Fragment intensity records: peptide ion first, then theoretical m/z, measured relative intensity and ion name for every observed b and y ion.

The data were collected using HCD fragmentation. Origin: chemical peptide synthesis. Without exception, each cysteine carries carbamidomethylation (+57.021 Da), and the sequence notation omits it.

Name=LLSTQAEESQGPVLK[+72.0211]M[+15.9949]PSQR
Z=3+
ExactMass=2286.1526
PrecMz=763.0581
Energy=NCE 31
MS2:
- 175.119		12 <y_1>
- 227.175		23 <b_2>
- 303.178		5 <y_2>
- 314.207		16 <b_3>
- 317.652		6 <y_5^2+>
- 390.210		2 <y_3>
- 417.711		4 <y_6^2+>
- 474.253		3 <y_7^2+>
- 487.262		100 <y_4>
- 543.314		1 <b_5>
- 572.313		23 <y_9^2+>
- 600.824		3 <y_10^2+>
- 614.351		3 <b_6>
- 634.298		37 <y_5>
- 664.853		3 <y_11^2+>
- 708.369		1 <y_12^2+>
- 743.393		2 <b_7>
- 834.414		49 <y_6>
- 872.436		7 <b_8>
- 947.498		23 <y_7>
- 949.482		8 <b_17^2+>
- 959.468		4 <b_9>
- 1031.000		2 <y_18^2+>
- 1046.566		11 <y_8>
- 1087.527		5 <b_10>
- 1087.542		5 <y_19^2+>
- 1143.619		4 <y_9>
- 1144.548		15 <b_11>
- 1200.641		13 <y_10>
- 1340.669		8 <b_13>
- 1453.753		1 <b_14>
- 1544.774		1 <y_13>

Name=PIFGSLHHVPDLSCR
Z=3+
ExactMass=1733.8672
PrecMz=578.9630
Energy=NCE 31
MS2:
- 175.119		36 <y_1>
- 211.144		39 <b_2>
- 358.213		5 <b_3>
- 374.176		12 <y_6^2+>
- 376.708		1 <b_7^2+>
- 415.234		5 <b_4>
- 422.182		1 <y_3>
- 445.238		22 <b_8^2+>
- 492.240		2 <y_8^2+>
- 494.772		1 <b_9^2+>
- 535.266		24 <y_4>
- 560.769		12 <y_9^2+>
- 615.350		4 <b_6>
- 617.311		5 <y_10^2+>
- 650.293		10 <y_5>
- 660.828		5 <y_11^2+>
- 689.338		30 <y_12^2+>
- 747.345		100 <y_6>
- 752.409		16 <b_7>
- 762.872		40 <y_13^2+>
- 819.414		21 <y_14^2+>
- 846.414		26 <y_7>
- 889.468		4 <b_8>
- 983.473		24 <y_8>
- 988.536		2 <b_9>
- 1120.532		2 <y_9>
- 1377.669		2 <y_12>

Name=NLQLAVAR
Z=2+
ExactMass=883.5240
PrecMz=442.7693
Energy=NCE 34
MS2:
- 175.119		100 <y_1>
- 228.134		30 <b_2>
- 246.156		39 <y_2>
- 345.224		54 <y_3>
- 356.193		9 <b_3>

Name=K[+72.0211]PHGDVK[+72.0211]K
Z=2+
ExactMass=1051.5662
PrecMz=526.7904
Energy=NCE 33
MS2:
- 147.113		100 <y_1>
- 298.176		8 <b_2>
- 304.145		50 <b_5^2+>
- 347.229		83 <y_2>
- 435.235		13 <b_3>
- 446.297		91 <y_3>
- 607.283		14 <b_5>
- 706.352		17 <b_6>
- 906.468		13 <b_7>